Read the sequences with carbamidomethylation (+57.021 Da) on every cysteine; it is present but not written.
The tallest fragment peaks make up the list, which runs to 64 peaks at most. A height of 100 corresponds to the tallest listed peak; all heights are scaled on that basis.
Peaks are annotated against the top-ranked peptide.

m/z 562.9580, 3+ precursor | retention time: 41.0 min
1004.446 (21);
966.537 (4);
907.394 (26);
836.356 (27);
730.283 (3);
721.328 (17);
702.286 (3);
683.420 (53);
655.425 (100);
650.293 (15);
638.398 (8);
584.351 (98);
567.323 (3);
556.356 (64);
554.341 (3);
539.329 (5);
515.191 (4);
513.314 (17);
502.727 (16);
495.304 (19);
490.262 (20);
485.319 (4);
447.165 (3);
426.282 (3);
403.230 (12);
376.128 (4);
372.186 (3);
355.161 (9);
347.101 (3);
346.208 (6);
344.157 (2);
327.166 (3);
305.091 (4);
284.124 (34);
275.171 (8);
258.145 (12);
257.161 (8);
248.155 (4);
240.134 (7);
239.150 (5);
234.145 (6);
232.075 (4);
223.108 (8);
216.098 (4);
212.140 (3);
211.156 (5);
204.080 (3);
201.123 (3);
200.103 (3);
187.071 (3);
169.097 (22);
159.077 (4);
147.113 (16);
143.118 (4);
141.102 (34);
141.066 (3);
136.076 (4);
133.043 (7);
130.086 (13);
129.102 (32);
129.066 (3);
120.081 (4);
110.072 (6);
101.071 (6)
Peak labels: 101.07: imm. Q, 120.08: b(2)-NH3²⁺, 129.07: GA internal, 129.10: y(1)-H2O, 130.09: y(1)-NH3, 133.04: imm. C(cam), 141.07: SA-H2O internal, 141.10: PA-CO internal, 147.11: y(1), 159.08: SA internal, 169.10: PA internal, 187.07: AD internal, 200.10: AQ internal, 201.12: LS internal, 204.08: AC-CO internal, 216.10: SGA internal, 232.08: AC internal, 239.15: b(2)-NH3, 248.16: b(5)-H2O²⁺, 257.16: b(5)²⁺, 258.15: y(2)-NH3, 275.17: y(2), 284.12: PAD internal, 305.09: CSG internal, 344.16: SGAQ internal, 346.21: y(3), 347.10: DAC internal, 355.16: PADA internal, 376.13: ACSG internal, 403.23: y(4), 426.28: b(4), 485.32: a(5), 490.26: y(5), 495.30: b(5)-H2O, 502.73: y(10)²⁺, 513.31: b(5), 515.19: PADAC internal, 556.36: a(6), 567.32: b(6)-NH3, 584.35: b(6), 650.29: y(6), 655.43: a(7), 683.42: b(7), 721.33: y(7), 836.36: y(8), 907.39: y(9), 966.54: b(10), 1004.45: y(10)
Putative peptide: RVGLSAVPADACSGAQK
Assignment confidence: confident
Alternatives: none close
Calculated monoisotopic mass: 1685.8519 Da
Matched intensity: 92%
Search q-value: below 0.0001
Protein match: N-acylneuraminate cytidylyltransferase (Cmas, Q99KK2)
Protein positions: 381-397
Order taken from the database: R1-L4

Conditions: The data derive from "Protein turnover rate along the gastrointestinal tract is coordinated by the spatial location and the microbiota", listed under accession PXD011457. Derived from Mus musculus. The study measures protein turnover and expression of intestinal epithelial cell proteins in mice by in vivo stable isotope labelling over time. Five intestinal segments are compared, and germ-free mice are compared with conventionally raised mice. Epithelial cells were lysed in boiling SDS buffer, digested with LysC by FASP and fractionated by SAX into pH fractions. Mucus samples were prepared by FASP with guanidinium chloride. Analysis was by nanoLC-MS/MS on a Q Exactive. Sample conditions: fraction: SAX fraction pH 11. Fragmentation | HCD.